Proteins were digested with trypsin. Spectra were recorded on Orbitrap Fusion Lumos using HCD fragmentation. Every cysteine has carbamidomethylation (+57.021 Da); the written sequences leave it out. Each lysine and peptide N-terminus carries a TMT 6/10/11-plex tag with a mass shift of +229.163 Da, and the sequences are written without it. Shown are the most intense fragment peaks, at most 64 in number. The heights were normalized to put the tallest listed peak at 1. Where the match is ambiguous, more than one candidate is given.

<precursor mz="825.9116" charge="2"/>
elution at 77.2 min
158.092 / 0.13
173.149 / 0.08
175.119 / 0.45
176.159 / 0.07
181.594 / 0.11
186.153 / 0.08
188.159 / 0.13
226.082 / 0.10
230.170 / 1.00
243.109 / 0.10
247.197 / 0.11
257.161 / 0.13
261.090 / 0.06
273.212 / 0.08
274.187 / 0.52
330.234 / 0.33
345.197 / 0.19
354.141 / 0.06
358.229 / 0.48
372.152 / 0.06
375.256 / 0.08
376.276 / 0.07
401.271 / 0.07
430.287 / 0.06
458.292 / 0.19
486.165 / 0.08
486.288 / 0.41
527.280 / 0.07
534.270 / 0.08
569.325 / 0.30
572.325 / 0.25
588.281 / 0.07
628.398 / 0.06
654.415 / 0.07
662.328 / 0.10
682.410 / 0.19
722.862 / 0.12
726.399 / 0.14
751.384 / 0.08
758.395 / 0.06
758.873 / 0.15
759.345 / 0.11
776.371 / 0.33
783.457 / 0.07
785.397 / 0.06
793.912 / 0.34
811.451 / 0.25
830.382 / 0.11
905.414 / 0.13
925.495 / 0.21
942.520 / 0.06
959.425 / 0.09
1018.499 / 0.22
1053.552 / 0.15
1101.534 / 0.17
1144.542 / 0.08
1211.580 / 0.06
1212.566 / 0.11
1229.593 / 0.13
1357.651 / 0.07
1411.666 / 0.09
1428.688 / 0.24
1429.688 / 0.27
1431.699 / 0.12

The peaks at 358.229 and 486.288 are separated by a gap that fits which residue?
Observed 128.059, residue mass 128.059, matched to glutamine (Q).

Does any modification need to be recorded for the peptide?
Yes, the peptide bears oxidation on M3.

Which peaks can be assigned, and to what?
175.119 [y1 +R], 274.187 [y2 +V], 534.270 [y4 +ME], 662.328 [y5 +Q], 776.371 [y6 +N], 905.414 [y7 +E], 1018.499 [y8 +L], 358.229 [b1 +Q], 486.288 [b2 +Q], 158.092 [y1-NH3], 257.161 [y2-NH3], 759.345 [y6-NH3], 1101.534 [y9-CH4SO], 1229.593 [y10-CH4SO], 569.325 [b3-CH4SO], 682.410 [b4-CH4SO], 811.451 [b5-CH4SO], 925.495 [b6-CH4SO], 1053.552 [b7-CH4SO], 330.234 [a1], 458.292 [a2], 793.912 [parent-CH4SO++], 354.141 [internal ENQ-H2O], 372.152 [internal ENQ], 230.170 [cleaved tag]

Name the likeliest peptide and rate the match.
QQM[Oxidation]LENQMEVR
Chance of being right: 99%

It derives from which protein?
Spectrin beta chain (A0A480YNX2), residues 1431 to 1441; the same sequence is also encoded elsewhere (other genes: 11).